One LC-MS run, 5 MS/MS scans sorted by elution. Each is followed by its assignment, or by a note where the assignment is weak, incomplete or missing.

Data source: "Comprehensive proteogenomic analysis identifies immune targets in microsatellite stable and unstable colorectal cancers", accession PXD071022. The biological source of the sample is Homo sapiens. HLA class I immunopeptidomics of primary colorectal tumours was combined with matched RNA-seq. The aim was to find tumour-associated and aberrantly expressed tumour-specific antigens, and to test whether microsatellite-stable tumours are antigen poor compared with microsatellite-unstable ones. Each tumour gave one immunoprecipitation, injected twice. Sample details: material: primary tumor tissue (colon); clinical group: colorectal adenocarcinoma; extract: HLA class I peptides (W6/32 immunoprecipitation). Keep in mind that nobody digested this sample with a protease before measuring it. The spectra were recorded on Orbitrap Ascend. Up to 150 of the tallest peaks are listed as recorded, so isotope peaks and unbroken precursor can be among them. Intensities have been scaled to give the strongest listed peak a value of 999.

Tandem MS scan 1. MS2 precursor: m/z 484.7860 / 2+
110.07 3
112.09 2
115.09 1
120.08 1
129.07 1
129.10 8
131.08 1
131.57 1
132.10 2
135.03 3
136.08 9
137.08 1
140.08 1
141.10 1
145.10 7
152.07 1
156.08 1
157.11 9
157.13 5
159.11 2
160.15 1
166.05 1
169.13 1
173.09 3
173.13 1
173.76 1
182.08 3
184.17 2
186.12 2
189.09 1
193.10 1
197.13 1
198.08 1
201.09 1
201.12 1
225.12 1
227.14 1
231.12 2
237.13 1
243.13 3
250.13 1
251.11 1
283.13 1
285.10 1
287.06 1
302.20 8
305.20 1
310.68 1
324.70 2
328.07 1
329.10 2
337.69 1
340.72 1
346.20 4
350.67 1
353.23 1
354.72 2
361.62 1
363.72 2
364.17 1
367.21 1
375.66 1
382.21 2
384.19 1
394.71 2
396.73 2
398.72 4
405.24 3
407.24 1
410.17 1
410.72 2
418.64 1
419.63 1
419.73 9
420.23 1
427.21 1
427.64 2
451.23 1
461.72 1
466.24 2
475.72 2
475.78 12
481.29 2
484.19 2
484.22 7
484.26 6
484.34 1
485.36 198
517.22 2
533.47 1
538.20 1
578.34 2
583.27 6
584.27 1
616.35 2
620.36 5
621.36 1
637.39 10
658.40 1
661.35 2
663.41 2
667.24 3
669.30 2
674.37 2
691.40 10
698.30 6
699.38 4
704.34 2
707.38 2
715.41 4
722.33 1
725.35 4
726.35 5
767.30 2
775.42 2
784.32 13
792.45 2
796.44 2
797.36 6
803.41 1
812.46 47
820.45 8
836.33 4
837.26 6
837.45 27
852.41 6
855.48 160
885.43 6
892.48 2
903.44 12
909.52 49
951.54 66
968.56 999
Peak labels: y1 = 132.10, y5 = 616.35, y6 = 715.41, y7 = 812.46, b3 = 353.23, b4 = 481.29, b5 = 637.39, b6 2+ = 354.72, y2-H2O = 243.13, b2-NH3 = 237.13, b5-NH3 = 620.36, b5-NH3 2+ = 310.68, b6-NH3 = 691.40, b6-NH3 2+ = 346.20, b7-NH3 = 820.45, b7-NH3 2+ = 410.72, p-H2O 2+ = 475.78, p = 968.56, imm R-NH3 = 112.09
What it could be:
1. RPVQRAEL - tentative, 60%

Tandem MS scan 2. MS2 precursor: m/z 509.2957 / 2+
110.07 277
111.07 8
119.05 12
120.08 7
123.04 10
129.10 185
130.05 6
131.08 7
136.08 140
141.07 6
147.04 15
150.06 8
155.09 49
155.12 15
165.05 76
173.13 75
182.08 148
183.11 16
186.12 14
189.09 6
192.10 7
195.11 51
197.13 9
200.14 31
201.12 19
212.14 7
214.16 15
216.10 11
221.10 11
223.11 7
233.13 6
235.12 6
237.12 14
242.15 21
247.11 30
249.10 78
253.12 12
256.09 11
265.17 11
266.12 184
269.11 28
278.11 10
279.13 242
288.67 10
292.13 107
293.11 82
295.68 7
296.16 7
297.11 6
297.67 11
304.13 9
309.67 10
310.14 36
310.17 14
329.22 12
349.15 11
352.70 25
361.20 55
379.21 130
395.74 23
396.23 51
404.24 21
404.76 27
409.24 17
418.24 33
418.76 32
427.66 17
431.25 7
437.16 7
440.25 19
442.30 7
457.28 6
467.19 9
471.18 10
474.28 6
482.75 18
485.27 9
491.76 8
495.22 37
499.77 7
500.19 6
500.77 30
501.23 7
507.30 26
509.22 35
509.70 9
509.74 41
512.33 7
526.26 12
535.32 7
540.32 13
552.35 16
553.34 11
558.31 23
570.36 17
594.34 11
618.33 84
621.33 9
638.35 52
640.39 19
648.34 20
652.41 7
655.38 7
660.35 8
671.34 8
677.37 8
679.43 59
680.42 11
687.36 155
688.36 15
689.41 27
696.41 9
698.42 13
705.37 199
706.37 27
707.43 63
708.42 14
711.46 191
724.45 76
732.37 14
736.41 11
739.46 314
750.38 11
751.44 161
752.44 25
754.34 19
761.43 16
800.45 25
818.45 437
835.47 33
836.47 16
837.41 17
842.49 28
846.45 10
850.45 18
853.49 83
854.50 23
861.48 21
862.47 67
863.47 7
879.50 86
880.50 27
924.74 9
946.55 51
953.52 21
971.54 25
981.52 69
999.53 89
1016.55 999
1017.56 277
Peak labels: y1 = 182.08, y2 = 279.13, y5 = 648.34, y6 = 761.43, y7 = 818.45, y8 = 946.55, b2 = 200.14, b6 = 640.39, b7 = 739.46, b8 2+ = 418.76, b2-NH3 = 183.11, a7 = 711.46, imm Y = 136.08
What it could be:
1. AKGIRNVPY - confident, 99%

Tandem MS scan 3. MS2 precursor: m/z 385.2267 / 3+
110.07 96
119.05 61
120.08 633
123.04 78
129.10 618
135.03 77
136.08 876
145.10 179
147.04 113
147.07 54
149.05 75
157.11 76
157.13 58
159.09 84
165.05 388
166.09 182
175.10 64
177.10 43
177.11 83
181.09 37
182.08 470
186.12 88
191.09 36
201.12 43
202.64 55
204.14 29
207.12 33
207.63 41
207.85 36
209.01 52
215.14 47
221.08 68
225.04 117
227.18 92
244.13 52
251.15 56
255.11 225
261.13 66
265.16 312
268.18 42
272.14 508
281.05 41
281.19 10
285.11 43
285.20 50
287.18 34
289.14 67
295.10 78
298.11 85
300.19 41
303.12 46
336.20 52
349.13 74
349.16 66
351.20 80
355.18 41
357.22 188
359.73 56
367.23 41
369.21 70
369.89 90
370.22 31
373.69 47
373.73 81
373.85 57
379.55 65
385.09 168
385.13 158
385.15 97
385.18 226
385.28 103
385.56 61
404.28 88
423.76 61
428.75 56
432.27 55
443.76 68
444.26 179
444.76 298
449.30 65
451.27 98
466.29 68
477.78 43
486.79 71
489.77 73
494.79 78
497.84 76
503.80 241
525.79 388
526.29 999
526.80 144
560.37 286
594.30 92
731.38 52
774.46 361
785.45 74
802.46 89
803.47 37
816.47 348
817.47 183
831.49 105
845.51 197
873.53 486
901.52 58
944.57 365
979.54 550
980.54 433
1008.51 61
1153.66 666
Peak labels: y1 = 166.09, y3 = 351.20, y5 = 594.30, b2 = 285.20, b3 = 432.27, b4 = 560.37, b5 2+ = 373.73, b7 2+ = 466.29, b8 2+ = 494.79, y5-NH3 2+ = 289.14, b2-NH3 = 268.18, b3-H2O 2+ = 207.63, a3 = 404.28, p-NH3 3+ = 379.55, imm F = 120.08, imm W = 159.09
What it could be:
1. RKFKWGKGF - fairly confident, 90%

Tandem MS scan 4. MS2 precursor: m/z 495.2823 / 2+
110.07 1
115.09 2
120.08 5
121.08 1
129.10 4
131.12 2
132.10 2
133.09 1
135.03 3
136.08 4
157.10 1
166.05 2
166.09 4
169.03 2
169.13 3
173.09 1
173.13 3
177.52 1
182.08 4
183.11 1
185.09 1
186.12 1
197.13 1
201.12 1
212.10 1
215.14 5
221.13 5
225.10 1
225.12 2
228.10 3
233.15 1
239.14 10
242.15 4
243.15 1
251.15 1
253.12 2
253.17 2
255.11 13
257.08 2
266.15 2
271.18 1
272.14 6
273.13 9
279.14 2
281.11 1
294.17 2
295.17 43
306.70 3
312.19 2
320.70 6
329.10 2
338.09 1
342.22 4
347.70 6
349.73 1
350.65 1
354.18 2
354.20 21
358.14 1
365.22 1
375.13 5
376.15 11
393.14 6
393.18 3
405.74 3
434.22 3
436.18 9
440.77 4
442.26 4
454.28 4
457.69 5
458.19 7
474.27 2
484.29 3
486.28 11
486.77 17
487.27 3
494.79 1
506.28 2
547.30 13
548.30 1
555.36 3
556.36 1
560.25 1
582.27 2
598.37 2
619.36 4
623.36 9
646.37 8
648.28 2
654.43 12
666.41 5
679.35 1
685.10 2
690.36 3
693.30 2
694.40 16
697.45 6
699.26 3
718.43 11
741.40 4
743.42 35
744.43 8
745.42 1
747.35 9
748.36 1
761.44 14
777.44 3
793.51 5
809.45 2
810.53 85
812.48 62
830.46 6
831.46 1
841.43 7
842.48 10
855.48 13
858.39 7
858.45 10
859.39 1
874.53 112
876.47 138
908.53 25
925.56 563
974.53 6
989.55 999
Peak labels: y1 = 132.10, y2 = 279.14, y4 = 506.28, y5 = 619.36, y6 = 718.43, y7 = 874.53, b2 = 272.14, b4 = 484.29, b5 2+ = 320.70, b7 = 858.45, y2-CH4SO = 215.14, y5-CH4SO = 555.36, y6-CH4SO = 654.43, y7-CH4SO = 810.53, b2-NH3 = 255.11, b3-NH3 = 354.18, b5-NH3 = 623.36, b5-NH3 2+ = 312.19, b6-NH3 = 694.40, b6-NH3 2+ = 347.70, b7-NH3 = 841.43, p-H2O 2+ = 486.28, p-NH3 2+ = 486.77, p = 989.55, p-NH3 2+ isotope = 487.27, y5-CH4SO isotope = 556.36
What it could be:
1. DRVLRAM[Oxidation]L - fairly confident, 90%

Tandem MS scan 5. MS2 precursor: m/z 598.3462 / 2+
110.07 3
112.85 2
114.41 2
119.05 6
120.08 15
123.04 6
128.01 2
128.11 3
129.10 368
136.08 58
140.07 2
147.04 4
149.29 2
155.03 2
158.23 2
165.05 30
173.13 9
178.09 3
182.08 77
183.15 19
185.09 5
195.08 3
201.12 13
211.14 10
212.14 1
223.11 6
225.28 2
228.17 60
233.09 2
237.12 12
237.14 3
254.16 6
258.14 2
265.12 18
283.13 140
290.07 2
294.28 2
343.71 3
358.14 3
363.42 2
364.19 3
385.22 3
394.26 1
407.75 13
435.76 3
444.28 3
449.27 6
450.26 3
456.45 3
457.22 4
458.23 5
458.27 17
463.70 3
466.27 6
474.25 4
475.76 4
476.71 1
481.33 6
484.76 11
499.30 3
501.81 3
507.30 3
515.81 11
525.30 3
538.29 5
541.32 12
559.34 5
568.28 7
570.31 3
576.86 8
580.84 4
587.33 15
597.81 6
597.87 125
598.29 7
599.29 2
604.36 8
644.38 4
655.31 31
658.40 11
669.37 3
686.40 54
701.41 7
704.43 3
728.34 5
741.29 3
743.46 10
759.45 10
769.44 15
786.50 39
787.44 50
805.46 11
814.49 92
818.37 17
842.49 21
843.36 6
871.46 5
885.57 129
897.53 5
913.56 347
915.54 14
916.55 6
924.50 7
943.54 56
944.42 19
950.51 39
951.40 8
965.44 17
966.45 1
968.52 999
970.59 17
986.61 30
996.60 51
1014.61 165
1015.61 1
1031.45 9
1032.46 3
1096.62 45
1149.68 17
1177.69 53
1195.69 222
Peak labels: y1 = 182.08, y2 = 283.13, y8 = 968.52, y8 2+ = 484.76, y9 = 1096.62, b2 = 228.17, b4 = 481.33, b5 = 644.38, b6 = 701.41, b7 = 814.49, b7 2+ = 407.75, b8 = 913.56, b9 = 1014.61, y2-H2O = 265.12, y3-H2O = 364.19, y8-H2O = 950.51, y8-H2O 2+ = 475.76, b2-NH3 = 211.14, b9-H2O = 996.60, b9-NH3 2+ = 499.30, a7 = 786.50, a8 = 885.57, a9 = 986.61, int(VT-CO) = 173.13, int(VT) = 201.12, int(PR) = 254.16, int(PRYG) = 474.25, int(PRYGL) = 587.33, int(PRYGLV) = 686.40, imm Y = 136.08, b9 isotope = 1015.61
What it could be:
1. VKPRYGLVTY - confident, 99%
Another precursor seems to contribute: ETFYSTERY (2+), giving y4 = 568.28, y5 = 655.31, y6 = 818.37, y7 = 965.44